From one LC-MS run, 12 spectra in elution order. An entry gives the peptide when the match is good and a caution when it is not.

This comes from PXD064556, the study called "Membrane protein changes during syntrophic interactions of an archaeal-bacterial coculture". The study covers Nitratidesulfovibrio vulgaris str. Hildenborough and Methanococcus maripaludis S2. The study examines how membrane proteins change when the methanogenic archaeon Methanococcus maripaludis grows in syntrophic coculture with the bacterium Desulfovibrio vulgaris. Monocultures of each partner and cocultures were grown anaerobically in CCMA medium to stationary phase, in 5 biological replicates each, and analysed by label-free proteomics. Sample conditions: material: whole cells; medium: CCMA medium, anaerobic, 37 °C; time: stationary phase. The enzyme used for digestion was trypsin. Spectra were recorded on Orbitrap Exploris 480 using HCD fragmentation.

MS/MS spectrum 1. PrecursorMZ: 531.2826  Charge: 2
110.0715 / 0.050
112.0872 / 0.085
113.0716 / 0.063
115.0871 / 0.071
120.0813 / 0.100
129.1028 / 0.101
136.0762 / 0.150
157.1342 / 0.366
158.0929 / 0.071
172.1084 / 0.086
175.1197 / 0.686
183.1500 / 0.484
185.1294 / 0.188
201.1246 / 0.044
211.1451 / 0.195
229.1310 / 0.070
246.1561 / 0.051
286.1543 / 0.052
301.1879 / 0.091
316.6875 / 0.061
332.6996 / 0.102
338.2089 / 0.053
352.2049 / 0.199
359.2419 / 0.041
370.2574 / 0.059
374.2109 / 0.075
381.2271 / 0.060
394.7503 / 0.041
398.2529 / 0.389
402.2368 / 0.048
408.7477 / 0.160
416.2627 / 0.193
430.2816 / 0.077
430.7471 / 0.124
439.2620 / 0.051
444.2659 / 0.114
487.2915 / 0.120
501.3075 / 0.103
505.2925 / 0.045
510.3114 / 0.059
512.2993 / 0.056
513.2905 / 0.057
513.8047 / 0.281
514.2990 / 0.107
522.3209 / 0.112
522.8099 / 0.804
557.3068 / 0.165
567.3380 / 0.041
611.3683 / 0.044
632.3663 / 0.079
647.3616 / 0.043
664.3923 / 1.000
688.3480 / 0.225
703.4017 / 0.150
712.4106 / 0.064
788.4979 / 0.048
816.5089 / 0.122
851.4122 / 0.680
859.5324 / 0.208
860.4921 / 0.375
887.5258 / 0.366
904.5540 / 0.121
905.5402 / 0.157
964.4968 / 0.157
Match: PIYMGAQGPK [firm]
Modifications: none | Calculated monoisotopic mass: 1060.5376 Da | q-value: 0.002
Interpreted peaks:
129.1028: y1-H2O
136.0762: imm Y
183.1500: a2
211.1451: b2
301.1879: y3
374.2109: b3
557.3068: y6
688.3480: y7
851.4122: y8
964.4968: y9

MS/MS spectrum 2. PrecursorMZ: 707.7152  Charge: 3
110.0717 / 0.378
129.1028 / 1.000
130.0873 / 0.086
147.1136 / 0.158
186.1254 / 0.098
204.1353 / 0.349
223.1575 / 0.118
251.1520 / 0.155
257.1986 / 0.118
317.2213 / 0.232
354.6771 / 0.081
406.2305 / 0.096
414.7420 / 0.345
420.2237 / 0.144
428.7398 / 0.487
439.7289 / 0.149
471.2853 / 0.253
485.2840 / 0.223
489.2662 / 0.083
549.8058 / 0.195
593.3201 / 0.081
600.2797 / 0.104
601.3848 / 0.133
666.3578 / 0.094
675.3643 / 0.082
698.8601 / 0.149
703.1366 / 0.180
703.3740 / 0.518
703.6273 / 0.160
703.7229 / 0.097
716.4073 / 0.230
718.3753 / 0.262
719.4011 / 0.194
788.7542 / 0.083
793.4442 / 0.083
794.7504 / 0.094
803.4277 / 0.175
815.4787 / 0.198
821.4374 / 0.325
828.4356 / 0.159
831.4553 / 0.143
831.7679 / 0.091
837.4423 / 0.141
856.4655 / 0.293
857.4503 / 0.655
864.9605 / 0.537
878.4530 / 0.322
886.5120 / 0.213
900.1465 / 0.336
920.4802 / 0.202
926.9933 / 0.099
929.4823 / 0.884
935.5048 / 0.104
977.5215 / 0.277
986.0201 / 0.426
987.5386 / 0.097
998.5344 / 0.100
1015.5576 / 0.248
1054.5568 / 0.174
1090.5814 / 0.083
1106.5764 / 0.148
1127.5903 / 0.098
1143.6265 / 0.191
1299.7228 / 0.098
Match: HLQSQNIGVQEAVDNALRK selected as M+1 [firm]
Modifications: none | Calculated monoisotopic mass: 2119.1134 Da | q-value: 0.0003
Interpreted peaks:
110.0717: imm H
129.1028: y1-H2O
130.0873: y1-NH3
147.1136: y1
223.1575: a2
251.1520: b2
354.6771: b6^2
439.7289: b8^2
489.2662: b9^2
601.3848: y5
716.4073: y6
803.4277: b7-H2O
815.4787: y7
821.4374: b7
878.4530: b8
886.5120: y8
926.9933: y17-NH3^2
935.5048: y17^2
977.5215: b9
998.5344: y9-NH3
1015.5576: y9
1143.6265: y10
1299.7228: y12

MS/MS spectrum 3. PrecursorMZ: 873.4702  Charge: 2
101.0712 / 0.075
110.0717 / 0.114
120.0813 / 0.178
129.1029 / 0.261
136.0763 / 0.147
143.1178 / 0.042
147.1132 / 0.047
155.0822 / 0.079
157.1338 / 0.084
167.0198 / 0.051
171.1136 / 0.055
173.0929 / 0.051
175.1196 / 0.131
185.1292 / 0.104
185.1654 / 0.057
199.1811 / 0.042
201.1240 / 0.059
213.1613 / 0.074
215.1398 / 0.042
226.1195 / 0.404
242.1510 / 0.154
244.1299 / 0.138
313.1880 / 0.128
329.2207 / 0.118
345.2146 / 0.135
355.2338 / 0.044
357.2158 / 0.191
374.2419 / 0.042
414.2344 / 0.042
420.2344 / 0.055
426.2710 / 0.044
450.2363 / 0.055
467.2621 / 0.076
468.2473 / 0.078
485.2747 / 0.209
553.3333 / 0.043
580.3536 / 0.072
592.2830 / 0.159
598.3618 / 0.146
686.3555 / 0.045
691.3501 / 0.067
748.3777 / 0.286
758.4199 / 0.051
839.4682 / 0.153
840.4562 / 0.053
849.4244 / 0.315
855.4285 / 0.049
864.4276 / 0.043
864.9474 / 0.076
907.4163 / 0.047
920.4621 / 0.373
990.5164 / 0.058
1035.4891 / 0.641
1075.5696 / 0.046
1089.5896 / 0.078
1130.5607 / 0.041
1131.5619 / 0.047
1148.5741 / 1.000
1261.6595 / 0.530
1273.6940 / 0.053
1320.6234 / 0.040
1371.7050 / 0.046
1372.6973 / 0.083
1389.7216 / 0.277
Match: ATALQILDATGVNW(+15.99)TR [fair]
Interpreted peaks:
101.0712: imm Q
155.0822: b2-H2O
157.1338: int(AL-CO)
173.0929: b2
175.1196: y1
185.1292: int(AL)
226.1195: b3-H2O
242.1510: int(LQ)
244.1299: b3
313.1880: int(ALQ)
329.2207: a4
355.2338: int(LQI)
357.2158: b4
414.2344: int(TALQ)
426.2710: int(ALQI)
467.2621: b5-H2O
468.2473: b5-NH3
485.2747: b5
580.3536: b6-H2O
592.2830: y4
598.3618: b6
686.3555: y12-H2O^2
691.3501: y5
748.3777: y6
849.4244: y7
864.9474: precursor-NH3^2
920.4621: y8
1035.4891: y9
1130.5607: y10-H2O
1131.5619: y10-H2O M+1
1148.5741: y10
1261.6595: y11
1371.7050: y12-H2O
1372.6973: y12-NH3
1389.7216: y12

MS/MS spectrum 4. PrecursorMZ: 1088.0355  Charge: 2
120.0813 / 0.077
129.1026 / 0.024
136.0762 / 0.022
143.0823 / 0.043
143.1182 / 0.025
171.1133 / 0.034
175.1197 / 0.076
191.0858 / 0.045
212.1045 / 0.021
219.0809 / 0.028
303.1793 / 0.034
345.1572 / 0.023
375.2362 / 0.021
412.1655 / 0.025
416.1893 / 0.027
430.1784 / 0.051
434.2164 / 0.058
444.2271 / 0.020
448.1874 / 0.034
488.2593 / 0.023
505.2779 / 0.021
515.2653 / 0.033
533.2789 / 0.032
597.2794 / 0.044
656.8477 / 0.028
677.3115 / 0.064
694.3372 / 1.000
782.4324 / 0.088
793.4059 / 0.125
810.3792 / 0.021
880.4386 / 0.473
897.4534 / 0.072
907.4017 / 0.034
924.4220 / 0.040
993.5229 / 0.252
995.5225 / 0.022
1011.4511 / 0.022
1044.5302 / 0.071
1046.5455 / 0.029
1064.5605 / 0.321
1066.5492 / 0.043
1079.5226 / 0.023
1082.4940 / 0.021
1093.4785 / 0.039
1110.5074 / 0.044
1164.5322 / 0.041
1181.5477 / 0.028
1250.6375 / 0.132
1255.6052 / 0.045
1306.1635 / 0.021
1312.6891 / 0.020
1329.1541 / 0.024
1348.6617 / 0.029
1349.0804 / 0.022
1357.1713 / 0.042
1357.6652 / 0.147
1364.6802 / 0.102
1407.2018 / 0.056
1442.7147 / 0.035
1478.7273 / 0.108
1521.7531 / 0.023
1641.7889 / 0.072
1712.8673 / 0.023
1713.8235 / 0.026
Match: VAFGSAYNNWAISVPYMQR selected as M+1 [firm]
Modifications: none | Calculated monoisotopic mass: 2173.0415 Da | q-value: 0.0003
Interpreted peaks:
120.0813: imm F
136.0762: imm Y
143.1182: a2
171.1133: b2
175.1197: y1
303.1793: y2
434.2164: y3
444.2271: b5-H2O
505.2779: a6
515.2653: b6-H2O
533.2789: b6
597.2794: y4
677.3115: y5-NH3
694.3372: y5
793.4059: y6
810.3792: b8
880.4386: y7
907.4017: b9-NH3
924.4220: b9
993.5229: y8
1046.5455: y9-H2O
1064.5605: y9
1093.4785: b10-NH3
1110.5074: b10
1181.5477: b11
1250.6375: y10
1364.6802: y11
1478.7273: y12
1641.7889: y13

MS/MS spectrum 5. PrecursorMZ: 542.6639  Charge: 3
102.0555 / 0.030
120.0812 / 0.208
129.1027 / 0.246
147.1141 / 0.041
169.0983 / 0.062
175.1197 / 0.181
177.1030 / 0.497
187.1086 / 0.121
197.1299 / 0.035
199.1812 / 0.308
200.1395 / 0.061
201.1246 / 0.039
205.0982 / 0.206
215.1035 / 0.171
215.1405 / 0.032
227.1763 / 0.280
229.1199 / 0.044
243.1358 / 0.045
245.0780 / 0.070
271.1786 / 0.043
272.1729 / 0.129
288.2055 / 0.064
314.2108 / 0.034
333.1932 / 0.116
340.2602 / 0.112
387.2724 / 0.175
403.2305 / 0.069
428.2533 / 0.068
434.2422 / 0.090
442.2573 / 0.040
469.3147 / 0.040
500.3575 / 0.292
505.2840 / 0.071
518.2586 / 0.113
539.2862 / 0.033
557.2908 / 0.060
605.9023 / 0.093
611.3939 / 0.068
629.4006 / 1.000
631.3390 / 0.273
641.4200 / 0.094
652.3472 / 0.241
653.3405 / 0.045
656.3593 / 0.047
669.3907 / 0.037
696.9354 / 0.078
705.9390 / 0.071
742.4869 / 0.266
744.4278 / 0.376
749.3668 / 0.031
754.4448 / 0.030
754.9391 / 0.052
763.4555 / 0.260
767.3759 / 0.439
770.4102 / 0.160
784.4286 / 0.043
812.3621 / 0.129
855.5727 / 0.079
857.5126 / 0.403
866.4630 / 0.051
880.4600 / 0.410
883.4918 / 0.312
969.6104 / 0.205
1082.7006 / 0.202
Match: VDEAKLNLIEIVLR selected as M+1 [firm]
Modifications: none | Calculated monoisotopic mass: 1623.9560 Da | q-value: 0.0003
Interpreted peaks:
102.0555: imm E
175.1197: y1
187.1086: a2
199.1812: int(LI-CO)
200.1395: int(AK)
215.1035: b2
215.1405: int(IE-CO)
227.1763: int(LI)
243.1358: int(IE)
245.0780: int(DE)
271.1786: y2-NH3
288.2055: y2
387.2724: y3
469.3147: int(KLNL)
500.3575: y4
605.9023: y10^2
611.3939: y5-H2O
629.4006: y5
641.4200: y11^2
656.3593: b6
669.3907: b12^2
696.9354: y12-H2O^2
705.9390: y12^2
742.4869: y6
754.4448: y13-H2O^2
754.9391: y13-NH3^2
763.4555: y13^2
770.4102: b7
855.5727: y7
866.4630: b8-NH3
883.4918: b8
969.6104: y8
1082.7006: y9

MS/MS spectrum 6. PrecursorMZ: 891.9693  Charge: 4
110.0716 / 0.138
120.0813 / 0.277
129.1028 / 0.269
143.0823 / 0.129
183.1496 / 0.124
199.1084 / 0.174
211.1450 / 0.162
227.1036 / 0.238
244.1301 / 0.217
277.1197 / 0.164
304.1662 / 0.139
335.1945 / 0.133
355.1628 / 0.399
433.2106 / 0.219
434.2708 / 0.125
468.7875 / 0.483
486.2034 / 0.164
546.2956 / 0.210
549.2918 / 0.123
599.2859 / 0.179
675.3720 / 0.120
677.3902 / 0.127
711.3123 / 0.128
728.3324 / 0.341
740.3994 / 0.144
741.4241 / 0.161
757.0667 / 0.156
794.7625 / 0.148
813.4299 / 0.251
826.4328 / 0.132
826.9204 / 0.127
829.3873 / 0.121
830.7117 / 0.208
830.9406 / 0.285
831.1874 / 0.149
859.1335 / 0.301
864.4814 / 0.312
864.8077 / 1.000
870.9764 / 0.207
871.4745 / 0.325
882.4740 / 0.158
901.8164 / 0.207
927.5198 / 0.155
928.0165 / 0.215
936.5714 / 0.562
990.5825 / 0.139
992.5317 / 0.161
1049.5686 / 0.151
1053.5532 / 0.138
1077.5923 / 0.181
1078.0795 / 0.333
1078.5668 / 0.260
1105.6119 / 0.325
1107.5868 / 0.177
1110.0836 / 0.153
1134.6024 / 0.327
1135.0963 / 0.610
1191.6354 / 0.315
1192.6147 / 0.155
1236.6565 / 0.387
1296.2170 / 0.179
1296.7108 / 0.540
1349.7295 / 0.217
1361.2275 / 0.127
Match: AATPEQMLEPLLN(+0.98)GNEIMQHTGLHPGPQVGLIR selected as M+2 [tentative]; AATPEQMLEPLLNGN(+0.98)EIMQHTGLHPGPQVGLIR selected as M+2 [speculative]; AATPEQMLEPLLNGNEIMQ(+0.98)HTGLHPGPQVGLIR selected as M+2 [speculative]
Interpreted peaks for the leading candidate:
110.0716: imm H
143.0823: b2
244.1301: b3
355.1628: int(PEQ)
468.7875: y9^2
486.2034: int(PEQM)
711.3123: b7-H2O
728.3324: int(PEQMLE)
741.4241: y14^2
757.0667: y21^3
794.7625: y22^3
864.8077: y24^3
870.9764: y16^2
871.4745: y16^2 M+1
927.5198: y17^2
928.0165: y17^2 M+1
936.5714: y9
1077.5923: y20^2
1135.0963: y21^2
1191.6354: y22^2
1296.7108: y24^2
1361.2275: y25^2

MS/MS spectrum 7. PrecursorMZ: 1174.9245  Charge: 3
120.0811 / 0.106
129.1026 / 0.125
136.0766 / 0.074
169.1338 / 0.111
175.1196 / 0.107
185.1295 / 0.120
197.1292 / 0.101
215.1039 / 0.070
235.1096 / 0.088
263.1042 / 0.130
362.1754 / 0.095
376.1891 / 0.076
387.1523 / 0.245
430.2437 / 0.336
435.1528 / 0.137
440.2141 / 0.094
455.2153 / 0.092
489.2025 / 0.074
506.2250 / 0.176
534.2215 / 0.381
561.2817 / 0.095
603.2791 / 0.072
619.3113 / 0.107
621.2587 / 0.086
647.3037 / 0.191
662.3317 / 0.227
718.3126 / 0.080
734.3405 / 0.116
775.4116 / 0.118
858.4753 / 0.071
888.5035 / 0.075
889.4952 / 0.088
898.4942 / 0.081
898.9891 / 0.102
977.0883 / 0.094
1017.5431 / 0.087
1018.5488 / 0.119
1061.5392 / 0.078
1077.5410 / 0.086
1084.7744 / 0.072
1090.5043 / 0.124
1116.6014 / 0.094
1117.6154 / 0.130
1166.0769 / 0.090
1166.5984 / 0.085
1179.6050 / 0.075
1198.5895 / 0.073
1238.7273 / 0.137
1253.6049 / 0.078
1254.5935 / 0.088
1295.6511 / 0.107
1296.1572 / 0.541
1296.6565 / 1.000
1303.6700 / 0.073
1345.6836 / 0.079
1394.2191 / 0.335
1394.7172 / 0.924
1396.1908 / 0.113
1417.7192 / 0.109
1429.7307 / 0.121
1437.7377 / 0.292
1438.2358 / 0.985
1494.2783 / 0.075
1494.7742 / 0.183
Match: GDVDFISPVPVQDYDQLSKN(+0.98)ADVELITMPSAR selected as M+2 [good]
Modifications: deamidation on N20 | Calculated monoisotopic mass: 3519.7079 Da
Interpreted peaks:
120.0811: imm F
136.0766: imm Y
175.1196: y1
362.1754: int(VDF)
376.1891: int(DFI)
387.1523: b4
430.2437: y4
440.2141: int(PVQD)
506.2250: a5
534.2215: b5
561.2817: y5
603.2791: int(PVQDY)
619.3113: a6
647.3037: b6
662.3317: y6
718.3126: int(PVQDYD)
734.3405: b7
775.4116: y7
888.5035: y8
1017.5431: y9
1018.5488: y9 M+1
1116.6014: y10
1296.1572: y23^2
1296.6565: y23^2 M+1
1345.6836: y24^2
1394.2191: y25^2
1394.7172: y25^2 M+1
1417.7192: y13
1437.7377: y26^2
1438.2358: y26^2 M+1
1494.2783: y27^2
1494.7742: y27^2 M+1

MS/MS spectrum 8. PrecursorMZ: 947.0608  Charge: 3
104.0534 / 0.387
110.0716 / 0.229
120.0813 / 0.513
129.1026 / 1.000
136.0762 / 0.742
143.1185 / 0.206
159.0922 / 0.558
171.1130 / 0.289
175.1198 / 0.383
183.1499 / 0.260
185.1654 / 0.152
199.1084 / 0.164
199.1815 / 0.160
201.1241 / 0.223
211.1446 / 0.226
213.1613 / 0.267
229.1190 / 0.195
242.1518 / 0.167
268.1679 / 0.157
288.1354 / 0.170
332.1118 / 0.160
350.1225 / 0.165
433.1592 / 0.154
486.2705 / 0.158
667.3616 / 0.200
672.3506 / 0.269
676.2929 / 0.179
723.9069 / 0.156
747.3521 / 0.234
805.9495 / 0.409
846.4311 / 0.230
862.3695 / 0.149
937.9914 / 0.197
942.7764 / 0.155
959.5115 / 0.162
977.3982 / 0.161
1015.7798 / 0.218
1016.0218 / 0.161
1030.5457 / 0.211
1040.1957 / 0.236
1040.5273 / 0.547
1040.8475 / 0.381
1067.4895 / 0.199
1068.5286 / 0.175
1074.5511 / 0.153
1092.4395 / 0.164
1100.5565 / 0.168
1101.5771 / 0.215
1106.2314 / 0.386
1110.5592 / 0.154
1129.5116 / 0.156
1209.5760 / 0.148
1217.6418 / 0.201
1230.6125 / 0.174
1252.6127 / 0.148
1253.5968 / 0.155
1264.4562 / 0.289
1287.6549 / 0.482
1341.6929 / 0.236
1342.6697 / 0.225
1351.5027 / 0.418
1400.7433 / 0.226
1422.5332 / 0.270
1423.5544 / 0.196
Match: MSMMTPGLFAWYASGDDDDANNGSER selected as M+1 [good]
Modifications: none | Calculated monoisotopic mass: 2837.1367 Da | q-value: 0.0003
Interpreted peaks:
104.0534: imm M
120.0813: imm F
136.0762: imm Y
159.0922: imm W
175.1198: y1
268.1679: int(PGL)
332.1118: b3-H2O
350.1225: b3
486.2705: int(PGLFA)
672.3506: int(PGLFAW)
676.2929: y6
747.3521: y7
862.3695: y8
977.3982: y9
1067.4895: b10
1092.4395: y10
1264.4562: y12
1351.5027: y13
1422.5332: y14

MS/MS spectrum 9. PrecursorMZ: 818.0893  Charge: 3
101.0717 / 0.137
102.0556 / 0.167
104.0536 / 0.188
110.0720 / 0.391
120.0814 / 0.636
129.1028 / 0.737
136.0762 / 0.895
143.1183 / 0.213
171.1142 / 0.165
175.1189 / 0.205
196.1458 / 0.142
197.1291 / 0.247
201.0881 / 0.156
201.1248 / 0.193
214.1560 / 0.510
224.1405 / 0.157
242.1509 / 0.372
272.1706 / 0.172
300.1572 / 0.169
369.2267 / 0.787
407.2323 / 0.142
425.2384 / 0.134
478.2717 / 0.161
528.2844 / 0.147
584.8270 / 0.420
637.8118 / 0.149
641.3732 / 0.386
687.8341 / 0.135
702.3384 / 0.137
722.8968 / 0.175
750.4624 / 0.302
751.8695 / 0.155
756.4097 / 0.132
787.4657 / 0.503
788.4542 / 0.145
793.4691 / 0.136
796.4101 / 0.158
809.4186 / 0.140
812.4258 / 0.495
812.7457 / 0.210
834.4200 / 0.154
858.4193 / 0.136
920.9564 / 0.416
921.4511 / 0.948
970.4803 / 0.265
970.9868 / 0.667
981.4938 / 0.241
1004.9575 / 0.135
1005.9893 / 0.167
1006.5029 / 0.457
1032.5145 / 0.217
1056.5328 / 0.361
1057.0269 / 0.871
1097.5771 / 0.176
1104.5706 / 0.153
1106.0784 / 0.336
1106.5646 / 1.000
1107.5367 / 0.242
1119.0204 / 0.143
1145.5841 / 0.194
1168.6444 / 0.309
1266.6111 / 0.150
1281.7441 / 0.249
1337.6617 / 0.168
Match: no confident match

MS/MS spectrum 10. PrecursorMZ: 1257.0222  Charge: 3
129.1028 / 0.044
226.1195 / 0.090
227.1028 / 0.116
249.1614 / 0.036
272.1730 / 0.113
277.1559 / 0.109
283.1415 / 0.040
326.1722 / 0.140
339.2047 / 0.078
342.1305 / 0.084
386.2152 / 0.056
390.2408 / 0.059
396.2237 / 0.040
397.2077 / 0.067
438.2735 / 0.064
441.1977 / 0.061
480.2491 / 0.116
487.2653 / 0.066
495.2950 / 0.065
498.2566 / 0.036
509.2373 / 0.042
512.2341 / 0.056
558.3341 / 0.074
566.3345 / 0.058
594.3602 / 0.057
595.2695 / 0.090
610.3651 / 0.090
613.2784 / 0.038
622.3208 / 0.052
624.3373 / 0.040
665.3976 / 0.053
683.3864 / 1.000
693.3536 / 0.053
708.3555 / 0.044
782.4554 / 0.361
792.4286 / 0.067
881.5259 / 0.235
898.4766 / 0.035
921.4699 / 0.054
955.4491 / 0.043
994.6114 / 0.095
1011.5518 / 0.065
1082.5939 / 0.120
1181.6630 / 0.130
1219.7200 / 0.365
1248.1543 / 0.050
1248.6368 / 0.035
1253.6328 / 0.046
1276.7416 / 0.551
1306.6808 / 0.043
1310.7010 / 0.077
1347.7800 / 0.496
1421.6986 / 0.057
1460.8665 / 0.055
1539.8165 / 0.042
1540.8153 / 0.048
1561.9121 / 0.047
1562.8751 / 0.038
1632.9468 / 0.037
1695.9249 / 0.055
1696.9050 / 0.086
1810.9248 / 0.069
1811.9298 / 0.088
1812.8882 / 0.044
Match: YLLPAPQDLAVETQGVDPEVATIAGPQLVVPVTNPR selected as M+1 [firm]
Modifications: none | Calculated monoisotopic mass: 3767.0145 Da | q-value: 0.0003
Interpreted peaks:
226.1195: int(PQ)
227.1028: int(PE)
249.1614: a2
272.1730: y2
277.1559: b2
283.1415: int(GPQ)
326.1722: int(PEV)
339.2047: int(PQL)
342.1305: int(DPE)
386.2152: y3
390.2408: b3
396.2237: int(GPQL)
397.2077: int(PEVA)
438.2735: int(PQLV)
441.1977: int(VDPE)
487.2653: y4
498.2566: int(PEVAT)
509.2373: int(PAPQD)
558.3341: b5
610.3651: y11^2
622.3208: int(PAPQDL)
624.3373: int(PQDLAV)
683.3864: y6
782.4554: y7
881.5259: y8
898.4766: b8
994.6114: y9
1011.5518: b9
1082.5939: b10
1181.6630: b11
1219.7200: y11
1276.7416: y12
1310.7010: b12
1347.7800: y13
1460.8665: y14
1539.8165: b14
1540.8153: b14 M+1
1561.9121: y15
1632.9468: y16
1810.9248: b17
1811.9298: b17 M+1

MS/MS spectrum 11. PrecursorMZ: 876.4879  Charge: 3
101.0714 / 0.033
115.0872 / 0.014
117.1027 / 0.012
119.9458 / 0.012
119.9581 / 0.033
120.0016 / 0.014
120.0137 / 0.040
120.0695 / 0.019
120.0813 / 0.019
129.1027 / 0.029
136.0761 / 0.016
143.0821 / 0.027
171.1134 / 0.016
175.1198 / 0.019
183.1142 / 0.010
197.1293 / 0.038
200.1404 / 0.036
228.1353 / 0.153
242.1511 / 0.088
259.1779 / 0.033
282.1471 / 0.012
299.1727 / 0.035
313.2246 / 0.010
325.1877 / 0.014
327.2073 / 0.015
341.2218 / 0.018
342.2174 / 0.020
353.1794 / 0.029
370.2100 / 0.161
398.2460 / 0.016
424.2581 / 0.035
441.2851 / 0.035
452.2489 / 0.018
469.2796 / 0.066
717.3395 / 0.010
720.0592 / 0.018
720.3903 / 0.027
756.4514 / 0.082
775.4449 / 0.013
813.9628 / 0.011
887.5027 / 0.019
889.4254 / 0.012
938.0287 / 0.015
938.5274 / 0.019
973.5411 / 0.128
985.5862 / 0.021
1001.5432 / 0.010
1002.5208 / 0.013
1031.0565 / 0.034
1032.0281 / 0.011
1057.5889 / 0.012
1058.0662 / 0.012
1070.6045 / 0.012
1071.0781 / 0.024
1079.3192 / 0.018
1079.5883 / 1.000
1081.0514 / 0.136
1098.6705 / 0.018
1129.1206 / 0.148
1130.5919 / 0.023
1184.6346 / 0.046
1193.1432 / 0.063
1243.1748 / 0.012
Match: AAVQVPDATFDAWRLPLPFLATAR selected as M+1 [firm]
Modifications: none | Calculated monoisotopic mass: 2625.4067 Da | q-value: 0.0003
Interpreted peaks:
101.0714: imm Q
115.0872: a2
120.0813: imm F
143.0821: b2
171.1134: int(AV)
175.1198: y1
197.1293: int(VP)
200.1404: int(VQ-CO)
228.1353: int(VQ)
242.1511: b3
299.1727: int(AVQ)
325.1877: int(QVP)
342.2174: a4
353.1794: b4-NH3
370.2100: b4
424.2581: int(VQVP)
441.2851: a5
452.2489: b5-NH3
469.2796: b5
756.4514: y13^2
775.4449: y7
813.9628: y14^2
887.5027: y15^2
938.0287: y16^2
938.5274: y16^2 M+1
973.5411: y17^2
985.5862: y9
1031.0565: y18^2
1071.0781: y19-NH3^2
1079.5883: y19^2
1098.6705: y10
1129.1206: y20^2
1184.6346: y21-NH3^2
1193.1432: y21^2

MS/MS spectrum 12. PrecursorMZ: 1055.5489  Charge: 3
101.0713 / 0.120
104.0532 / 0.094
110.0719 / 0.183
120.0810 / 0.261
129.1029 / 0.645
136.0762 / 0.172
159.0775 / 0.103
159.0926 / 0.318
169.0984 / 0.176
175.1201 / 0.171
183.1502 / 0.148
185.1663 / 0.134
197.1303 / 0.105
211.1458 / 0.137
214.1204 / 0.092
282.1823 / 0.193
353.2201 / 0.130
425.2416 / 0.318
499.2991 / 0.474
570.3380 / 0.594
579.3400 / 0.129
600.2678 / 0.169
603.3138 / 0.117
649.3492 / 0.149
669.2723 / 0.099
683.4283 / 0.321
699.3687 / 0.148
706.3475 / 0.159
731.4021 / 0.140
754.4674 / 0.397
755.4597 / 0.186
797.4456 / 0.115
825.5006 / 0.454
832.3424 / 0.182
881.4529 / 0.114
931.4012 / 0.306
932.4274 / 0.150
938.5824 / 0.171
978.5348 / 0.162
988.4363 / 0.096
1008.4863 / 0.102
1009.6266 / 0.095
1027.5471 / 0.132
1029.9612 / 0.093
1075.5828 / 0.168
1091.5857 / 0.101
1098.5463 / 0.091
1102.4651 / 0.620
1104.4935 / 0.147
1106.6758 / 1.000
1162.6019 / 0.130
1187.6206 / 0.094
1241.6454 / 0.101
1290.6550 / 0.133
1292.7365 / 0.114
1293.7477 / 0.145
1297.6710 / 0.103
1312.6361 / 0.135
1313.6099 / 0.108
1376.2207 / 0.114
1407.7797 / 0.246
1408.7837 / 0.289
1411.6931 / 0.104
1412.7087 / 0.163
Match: HGMEVDYVGNPLVDMVDWPALAAIAPVAGR selected as M+1 [good]
Modifications: none | Calculated monoisotopic mass: 3162.5631 Da | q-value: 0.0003
Interpreted peaks:
104.0532: imm M
110.0719: imm H
136.0762: imm Y
159.0926: imm W
169.0984: int(PA)
175.1201: y1
183.1502: int(PL-CO)
197.1303: int(PV)
211.1458: int(PL)
282.1823: int(PAL)
353.2201: int(PALA)
425.2416: int(PLVD)
499.2991: y5
570.3380: y6
600.2678: b11^2
669.2723: b6
683.4283: y7
706.3475: b13^2
754.4674: y8
825.5006: y9
832.3424: b7
931.4012: b8
938.5824: y10
988.4363: b9
1009.6266: y11
1102.4651: b10
1104.4935: b20-H2O^2
1106.6758: y12
1292.7365: y13
1293.7477: y13 M+1
1407.7797: y14
1408.7837: y14 M+1
1411.6931: b13
1412.7087: b13 M+1